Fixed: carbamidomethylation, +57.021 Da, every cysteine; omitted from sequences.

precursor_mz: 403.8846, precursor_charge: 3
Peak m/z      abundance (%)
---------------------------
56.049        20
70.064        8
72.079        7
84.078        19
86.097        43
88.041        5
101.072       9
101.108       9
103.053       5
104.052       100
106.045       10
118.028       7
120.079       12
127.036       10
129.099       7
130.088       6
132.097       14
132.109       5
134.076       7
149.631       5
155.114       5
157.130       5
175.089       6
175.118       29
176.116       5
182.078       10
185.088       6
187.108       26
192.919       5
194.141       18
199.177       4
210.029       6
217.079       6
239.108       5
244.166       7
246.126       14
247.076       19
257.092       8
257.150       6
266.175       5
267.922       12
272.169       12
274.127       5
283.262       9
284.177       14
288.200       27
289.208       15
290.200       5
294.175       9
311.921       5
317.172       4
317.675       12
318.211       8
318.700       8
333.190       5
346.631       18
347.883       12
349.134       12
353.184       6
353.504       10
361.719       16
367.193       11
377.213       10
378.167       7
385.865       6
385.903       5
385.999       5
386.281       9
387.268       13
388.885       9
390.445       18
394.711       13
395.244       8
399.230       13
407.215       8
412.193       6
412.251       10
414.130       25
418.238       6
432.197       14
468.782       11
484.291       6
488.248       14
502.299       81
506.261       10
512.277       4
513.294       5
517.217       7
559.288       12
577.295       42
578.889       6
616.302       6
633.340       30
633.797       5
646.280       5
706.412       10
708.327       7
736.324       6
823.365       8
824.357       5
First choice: KFETAMDVLR
Confidence: 0.98
Mods: none
Molecular formula: C53H88N14O16S
Monoisotopic mass: 1208.6223 Da
Cleavages seen: 6 of 9
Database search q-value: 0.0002
From protein: ATP synthase 24 kDa subunit (L484_005188, W9QC63)
Residues: 160-169
Order not shown by the fragments: K1-T4
Peak labels:
- immonium V, 72.08
- immonium L/I, 86.10
- a1, 101.11
- immonium M, 104.05
- immonium F, 120.08
- y1, 175.12
- y3++, 194.14
- MD internal, 247.08
- y2, 288.20
- y5++, 317.17
- a3, 377.21
- FET internal, 378.17
- y3, 387.27
- b7++, 412.19
- y4-H2O, 484.29
- b4-H2O, 488.25
- y4, 502.30
- b4, 506.26
- b5-H2O, 559.29
- b5, 577.30
- y5-NH3, 616.30
- y5, 633.34
- b6, 708.33
- b7, 823.37

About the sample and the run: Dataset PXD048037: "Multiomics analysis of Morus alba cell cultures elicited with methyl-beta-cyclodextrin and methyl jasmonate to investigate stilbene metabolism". Origin (species): Morus alba. Conditions of this sample: material: suspension culture cells; extract: total protein, phenol extraction, tryptic digest; time: 72 h. Protease used: trypsin. For these measurements the instrument was 6550 iFunnel Q-TOF LC/MS and fragmentation was done by CID.